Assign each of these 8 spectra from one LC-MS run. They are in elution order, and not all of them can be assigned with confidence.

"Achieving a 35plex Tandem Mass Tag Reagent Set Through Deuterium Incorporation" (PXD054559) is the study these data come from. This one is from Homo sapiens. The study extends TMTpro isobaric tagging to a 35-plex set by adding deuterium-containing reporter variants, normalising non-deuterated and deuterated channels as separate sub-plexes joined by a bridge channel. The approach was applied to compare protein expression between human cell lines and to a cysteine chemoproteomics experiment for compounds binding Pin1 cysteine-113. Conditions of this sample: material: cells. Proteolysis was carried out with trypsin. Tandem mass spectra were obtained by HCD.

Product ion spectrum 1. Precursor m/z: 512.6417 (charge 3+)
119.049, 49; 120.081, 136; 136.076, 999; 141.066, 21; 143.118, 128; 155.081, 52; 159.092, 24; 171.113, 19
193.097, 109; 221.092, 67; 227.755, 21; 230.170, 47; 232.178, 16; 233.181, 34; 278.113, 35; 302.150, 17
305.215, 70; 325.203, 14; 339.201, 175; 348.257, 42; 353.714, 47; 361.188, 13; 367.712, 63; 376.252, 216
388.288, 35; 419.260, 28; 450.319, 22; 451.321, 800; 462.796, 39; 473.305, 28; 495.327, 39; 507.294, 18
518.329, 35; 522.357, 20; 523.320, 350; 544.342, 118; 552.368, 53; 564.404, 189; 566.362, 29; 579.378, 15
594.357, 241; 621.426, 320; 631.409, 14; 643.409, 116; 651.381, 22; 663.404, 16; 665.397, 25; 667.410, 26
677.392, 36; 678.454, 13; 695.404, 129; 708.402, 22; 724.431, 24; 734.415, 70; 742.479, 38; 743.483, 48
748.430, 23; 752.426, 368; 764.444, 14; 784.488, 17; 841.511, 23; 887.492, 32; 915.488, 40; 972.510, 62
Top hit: [TMTpro]-AFATGYGLK[TMTpro]
Probability: 0.99
Also possible: n/a
Bonds covered: 8 of 8; Neutral mass: 1534.903 Da; Stretches of unproven order: none
What each peak is: 451.321 y1; 564.404 y2; 621.426 y3; 784.488 y4; 841.511 y5; 376.252 b1; 523.320 b2; 594.357 b3; 695.404 b4; 752.426 b5; 915.488 b6; 972.510 b7; 677.392 b4-H2O; 734.415 b5-H2O; 348.257 a1; 495.327 a2; 566.362 a3; 667.410 a4; 724.431 a5; 887.492 a6; 143.118 int(GL-CO); 171.113 int(GL); 193.097 int(GY-CO); 221.092 int(GY); 278.113 int(GYG); 120.081 Imm-F; 136.076 Imm-Y; 305.215 cleaved tag

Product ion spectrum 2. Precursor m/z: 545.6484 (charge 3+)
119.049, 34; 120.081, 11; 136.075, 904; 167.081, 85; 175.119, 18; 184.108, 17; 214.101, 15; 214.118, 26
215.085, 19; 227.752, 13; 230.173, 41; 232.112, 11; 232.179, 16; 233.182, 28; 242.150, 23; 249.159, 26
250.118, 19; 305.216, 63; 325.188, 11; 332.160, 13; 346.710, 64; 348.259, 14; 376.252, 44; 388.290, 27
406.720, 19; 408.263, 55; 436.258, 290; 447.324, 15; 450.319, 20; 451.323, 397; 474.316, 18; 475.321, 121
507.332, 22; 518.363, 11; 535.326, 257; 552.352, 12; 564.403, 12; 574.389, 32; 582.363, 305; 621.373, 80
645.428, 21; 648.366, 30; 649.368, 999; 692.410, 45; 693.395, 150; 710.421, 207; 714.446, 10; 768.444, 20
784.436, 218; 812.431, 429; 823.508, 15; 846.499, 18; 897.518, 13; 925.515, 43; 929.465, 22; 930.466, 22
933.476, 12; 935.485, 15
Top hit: [TMTpro]-MVNYIQMK[TMTpro]
Probability: 0.99
Also possible: n/a
Bonds covered: 7 of 7; Neutral mass: 1633.923 Da; Stretches of unproven order: none
What each peak is: 451.323 y1; 582.363 y2; 710.421 y3; 823.508 y4; 436.258 b1; 535.326 b2; 649.368 b3; 812.431 b4; 925.515 b5; 692.410 y3-H2O; 693.395 y3-NH3; 408.263 a1; 507.332 a2; 621.373 a3; 784.436 a4; 897.518 a5; 214.118 int(VN); 242.150 int(IQ); 136.075 Imm-Y; 305.216 cleaved tag

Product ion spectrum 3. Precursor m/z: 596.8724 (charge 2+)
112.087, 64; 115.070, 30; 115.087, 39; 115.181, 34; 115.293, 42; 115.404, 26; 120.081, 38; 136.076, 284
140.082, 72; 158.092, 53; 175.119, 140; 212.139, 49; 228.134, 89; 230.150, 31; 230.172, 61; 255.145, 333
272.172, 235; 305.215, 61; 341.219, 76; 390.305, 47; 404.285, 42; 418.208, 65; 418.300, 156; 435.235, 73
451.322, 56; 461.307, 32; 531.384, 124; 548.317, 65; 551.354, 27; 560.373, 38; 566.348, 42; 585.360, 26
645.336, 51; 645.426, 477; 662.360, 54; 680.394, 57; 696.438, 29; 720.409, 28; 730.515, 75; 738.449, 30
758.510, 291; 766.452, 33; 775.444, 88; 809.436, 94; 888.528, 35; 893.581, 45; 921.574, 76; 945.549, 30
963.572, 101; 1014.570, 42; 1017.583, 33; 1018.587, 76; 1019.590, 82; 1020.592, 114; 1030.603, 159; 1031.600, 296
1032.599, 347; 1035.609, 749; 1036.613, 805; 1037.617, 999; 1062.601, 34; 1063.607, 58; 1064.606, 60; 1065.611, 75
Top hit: [TMTpro]-LLNLYPR
Probability: 0.99
Also possible: n/a
Bonds covered: 6 of 6; Neutral mass: 1191.730 Da; Stretches of unproven order: none
What each peak is: 175.119 y1; 272.172 y2; 435.235 y3; 548.317 y4; 662.360 y5; 775.444 y6; 418.300 b1; 531.384 b2; 645.426 b3; 758.510 b4; 921.574 b5; 158.092 y1-NH3; 255.145 y2-NH3; 418.208 y3-NH3; 645.336 y5-NH3; 390.305 a1; 730.515 a4; 893.581 a5; 341.219 int(LNL); 112.087 Imm-R-NH3; 136.076 Imm-Y; 305.215 cleaved tag

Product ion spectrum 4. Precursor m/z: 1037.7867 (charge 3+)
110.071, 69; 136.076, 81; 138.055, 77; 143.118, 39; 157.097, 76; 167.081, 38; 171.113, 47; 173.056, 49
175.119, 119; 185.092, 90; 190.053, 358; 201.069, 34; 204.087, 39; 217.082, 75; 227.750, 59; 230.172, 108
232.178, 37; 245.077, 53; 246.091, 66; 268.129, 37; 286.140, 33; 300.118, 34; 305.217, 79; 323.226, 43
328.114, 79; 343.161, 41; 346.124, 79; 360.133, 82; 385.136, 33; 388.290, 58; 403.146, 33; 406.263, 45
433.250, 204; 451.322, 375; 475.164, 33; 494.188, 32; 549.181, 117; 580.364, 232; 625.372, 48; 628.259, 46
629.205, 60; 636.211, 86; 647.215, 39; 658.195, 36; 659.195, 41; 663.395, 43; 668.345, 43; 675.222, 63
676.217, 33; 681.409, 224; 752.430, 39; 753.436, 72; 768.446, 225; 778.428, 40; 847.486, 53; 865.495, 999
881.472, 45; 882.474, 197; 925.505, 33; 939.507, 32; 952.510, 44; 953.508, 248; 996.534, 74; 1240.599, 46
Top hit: [Acetyl]-M[Oxidation]MNNSGYSDAGLGLGDETDEMPSTEK[TMTpro]
Probability: 0.75
Also possible: [Acetyl]-MM[Oxidation]NNSGYSDAGLGLGDETDEMPSTEK[TMTpro] (prob. 0.15)
Localization is not certain.
Neutral mass: 3110.338 Da
What each peak is under the best match: 451.322 y1; 580.364 y2; 681.409 y3; 768.446 y4; 865.495 y5; 433.250 y5(2+); 996.534 y6; 1240.599 y8; 190.053 b1; 549.181 b4; 636.211 b5; 663.395 y3-H2O; 847.486 y5-H2O; 675.222 b6-H2O; 143.118 int(GL-CO); 157.097 int(PS-CO); 167.081 int(PS-H2O); 171.113 int(GL); 173.056 int(GD); 185.092 int(PS); 217.082 int(TD); 245.077 int(DE); 246.091 int(MN); 286.140 int(LGD); 328.114 int(DET-H2O); 343.161 int(GLGD); 346.124 int(DET); 360.133 int(MNN); 403.146 int(GDET); 475.164 int(ETDE); 136.076 Imm-Y; 305.217 cleaved tag

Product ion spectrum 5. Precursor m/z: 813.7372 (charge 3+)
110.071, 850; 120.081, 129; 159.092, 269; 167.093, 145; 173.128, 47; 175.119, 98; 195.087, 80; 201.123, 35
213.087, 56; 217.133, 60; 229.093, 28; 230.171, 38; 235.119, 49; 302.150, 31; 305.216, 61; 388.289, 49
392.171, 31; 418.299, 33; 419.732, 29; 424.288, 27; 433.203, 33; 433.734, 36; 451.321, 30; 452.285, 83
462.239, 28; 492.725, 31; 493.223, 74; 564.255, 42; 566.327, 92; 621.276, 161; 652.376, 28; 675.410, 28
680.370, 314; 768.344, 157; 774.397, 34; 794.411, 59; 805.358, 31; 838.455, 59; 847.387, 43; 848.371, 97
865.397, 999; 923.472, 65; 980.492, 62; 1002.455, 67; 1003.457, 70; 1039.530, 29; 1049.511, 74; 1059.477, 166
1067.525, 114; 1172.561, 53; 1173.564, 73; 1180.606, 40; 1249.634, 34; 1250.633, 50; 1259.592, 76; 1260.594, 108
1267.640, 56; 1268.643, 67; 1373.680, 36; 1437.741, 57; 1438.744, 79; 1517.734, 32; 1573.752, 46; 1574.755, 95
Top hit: [TMTpro]-FNNWGGSLSLGHPFGATGC[Carbamidomethyl]R
Probability: 0.99
Also possible: n/a
Bonds covered: 18 of 19; Neutral mass: 2438.190 Da; Stretches of unproven order: G18-C19
What each peak is: 175.119 y1; 392.171 y3; 493.223 y4; 564.255 y5; 621.276 y6; 768.344 y7; 865.397 y8; 433.203 y8(2+); 1002.455 y9; 1059.477 y10; 1172.561 y11; 1259.592 y12; 1573.752 y16; 452.285 b1; 566.327 b2; 680.370 b3; 923.472 b5; 980.492 b6; 1067.525 b7; 1180.606 b8; 1267.640 b9; 1437.741 b11; 847.387 y8-H2O; 848.371 y8-NH3; 492.725 y9-H2O(2+); 1049.511 b7-H2O; 1249.634 b9-H2O; 424.288 a1; 652.376 a3; 1039.530 a7; 167.093 int(GH-CO); 173.128 int(SL-CO); 195.087 int(GH); 201.123 int(SL); 229.093 int(NN); 235.119 int(HP); 302.150 int(PFG); 110.071 Imm-H; 120.081 Imm-F; 159.092 Imm-W; 305.216 cleaved tag; 1003.457 y9 13C; 1173.564 y11 13C; 1250.633 b9-H2O 13C; 1260.594 y12 13C; 1268.643 b9 13C; 1438.744 b11 13C

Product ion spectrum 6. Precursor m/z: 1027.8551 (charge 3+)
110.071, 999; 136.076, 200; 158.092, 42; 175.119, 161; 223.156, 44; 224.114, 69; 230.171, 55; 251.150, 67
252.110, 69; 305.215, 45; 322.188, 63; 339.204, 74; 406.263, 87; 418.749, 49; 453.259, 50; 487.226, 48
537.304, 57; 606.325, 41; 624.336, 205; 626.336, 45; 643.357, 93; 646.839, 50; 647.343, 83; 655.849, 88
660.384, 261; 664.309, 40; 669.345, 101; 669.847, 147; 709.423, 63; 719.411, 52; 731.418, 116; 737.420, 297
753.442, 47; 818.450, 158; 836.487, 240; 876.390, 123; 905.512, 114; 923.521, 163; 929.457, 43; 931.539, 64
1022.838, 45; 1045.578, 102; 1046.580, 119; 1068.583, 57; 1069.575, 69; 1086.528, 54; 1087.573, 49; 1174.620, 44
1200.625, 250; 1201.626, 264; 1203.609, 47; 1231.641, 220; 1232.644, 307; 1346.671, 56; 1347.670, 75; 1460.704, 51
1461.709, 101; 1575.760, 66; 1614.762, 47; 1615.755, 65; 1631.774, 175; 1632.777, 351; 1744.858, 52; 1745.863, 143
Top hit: [TMTpro]-TMSIVSYNHLGNNDGENLSAPLQFR
Probability: 0.99
Also possible: n/a
Bonds covered: 20 of 24; Neutral mass: 3080.543 Da; Stretches of unproven order: Y7-N8, G11-N12, P21-Q23
What each peak is: 175.119 y1; 322.188 y2; 660.384 y5; 731.418 y6; 818.450 y7; 931.539 y8; 1045.578 y9; 1174.620 y10; 1231.641 y11; 1346.671 y12; 1460.704 y13; 1631.774 y15; 1744.858 y16; 406.263 b1; 537.304 b2; 624.336 b3; 737.420 b4; 836.487 b5; 923.521 b6; 1200.625 b8; 669.345 b9(2+); 158.092 y1-NH3; 643.357 y5-NH3; 1614.762 y15-NH3; 606.325 b3-H2O; 719.411 b4-H2O; 905.512 b6-H2O; 1068.583 b7-H2O; 709.423 a4; 223.156 int(HL-CO); 224.114 int(NH-CO); 251.150 int(HL); 252.110 int(NH); 339.204 int(PLQ); 110.071 Imm-H; 136.076 Imm-Y; 305.215 cleaved tag; 669.847 b9(2+) 13C; 1046.580 y9 13C; 1201.626 b8 13C; 1232.644 y11 13C; 1347.670 y12 13C; 1615.755 y15-NH3 13C

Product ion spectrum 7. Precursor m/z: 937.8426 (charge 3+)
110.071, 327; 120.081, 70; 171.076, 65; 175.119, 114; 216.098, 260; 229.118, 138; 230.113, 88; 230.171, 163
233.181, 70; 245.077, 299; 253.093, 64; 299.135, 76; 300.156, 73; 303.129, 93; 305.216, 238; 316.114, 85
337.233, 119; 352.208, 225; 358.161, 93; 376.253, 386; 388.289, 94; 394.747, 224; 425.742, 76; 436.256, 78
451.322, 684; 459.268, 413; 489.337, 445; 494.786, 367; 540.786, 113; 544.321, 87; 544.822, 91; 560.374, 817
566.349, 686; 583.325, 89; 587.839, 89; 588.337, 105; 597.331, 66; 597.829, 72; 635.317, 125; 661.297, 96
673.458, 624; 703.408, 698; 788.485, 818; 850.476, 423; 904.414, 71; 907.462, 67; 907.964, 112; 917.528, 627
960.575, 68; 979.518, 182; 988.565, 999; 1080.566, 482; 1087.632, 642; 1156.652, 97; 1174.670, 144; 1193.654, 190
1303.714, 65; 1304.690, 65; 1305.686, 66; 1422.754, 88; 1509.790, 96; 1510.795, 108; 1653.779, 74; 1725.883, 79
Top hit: [TMTpro]-ALALDEAVSQSTQITEFHDK[TMTpro]
Probability: 0.99
Also possible: n/a
Bonds covered: 18 of 19; Neutral mass: 2810.506 Da; Stretches of unproven order: T12-Q13
What each peak is: 451.322 y1; 566.349 y2; 703.408 y3; 352.208 y3(2+); 850.476 y4; 425.742 y4(2+); 979.518 y5; 1080.566 y6; 540.786 y6(2+); 1193.654 y7; 597.331 y7(2+); 1422.754 y9; 1509.790 y10; 376.253 b1; 489.337 b2; 560.374 b3; 673.458 b4; 788.485 b5; 917.528 b6; 988.565 b7; 1087.632 b8; 1174.670 b9; 1304.690 y8-NH3; 1156.652 b9-H2O; 960.575 a7; 216.098 int(SQ); 229.118 int(LD); 230.113 int(TQ); 245.077 int(DE); 253.093 int(HD); 300.156 int(ALD); 303.129 int(SQS); 316.114 int(DEA); 358.161 int(LDE); 110.071 Imm-H; 120.081 Imm-F; 305.216 cleaved tag; 597.829 y7(2+) 13C; 1305.686 y8-NH3 13C; 1510.795 y10 13C

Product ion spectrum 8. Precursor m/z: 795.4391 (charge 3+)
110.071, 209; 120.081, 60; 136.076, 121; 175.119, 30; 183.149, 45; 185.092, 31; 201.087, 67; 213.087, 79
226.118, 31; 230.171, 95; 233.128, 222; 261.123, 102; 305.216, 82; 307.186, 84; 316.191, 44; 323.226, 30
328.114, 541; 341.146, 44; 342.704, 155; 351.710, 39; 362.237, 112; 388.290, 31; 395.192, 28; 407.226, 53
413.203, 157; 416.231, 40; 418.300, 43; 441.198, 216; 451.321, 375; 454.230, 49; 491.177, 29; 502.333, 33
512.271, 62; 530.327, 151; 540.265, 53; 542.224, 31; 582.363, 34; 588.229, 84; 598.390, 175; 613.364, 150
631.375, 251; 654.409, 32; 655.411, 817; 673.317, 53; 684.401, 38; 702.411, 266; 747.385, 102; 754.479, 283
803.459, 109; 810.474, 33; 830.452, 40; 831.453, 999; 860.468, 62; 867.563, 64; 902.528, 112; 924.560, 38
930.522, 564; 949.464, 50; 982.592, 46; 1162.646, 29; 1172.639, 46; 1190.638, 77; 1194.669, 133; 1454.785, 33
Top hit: [TMTpro]-GPATAEVPYPDDLVGFK[TMTpro]
Probability: 0.99
Also possible: n/a
Bonds covered: 13 of 16; Neutral mass: 2383.295 Da; Stretches of unproven order: P2-A3, P8-Y9, P10-D11
What each peak is: 451.321 y1; 598.390 y2; 655.411 y3; 754.479 y4; 867.563 y5; 982.592 y6; 1194.669 y8; 1454.785 y10; 362.237 b1; 530.327 b3; 631.375 b4; 702.411 b5; 831.453 b6; 930.522 b7; 1190.638 b9; 613.364 b4-H2O; 684.401 b5-H2O; 1172.639 b9-H2O; 502.333 a3; 803.459 a6; 902.528 a7; 1162.646 a9; 185.092 int(PD-CO); 201.087 int(AE); 213.087 int(PD); 233.128 int(PY-CO); 261.123 int(PY); 328.114 int(PDD); 441.198 int(PDDL); 491.177 int(YPDD); 540.265 int(PDDLV); 588.229 int(PYPDD); 120.081 Imm-F; 136.076 Imm-Y; 305.216 cleaved tag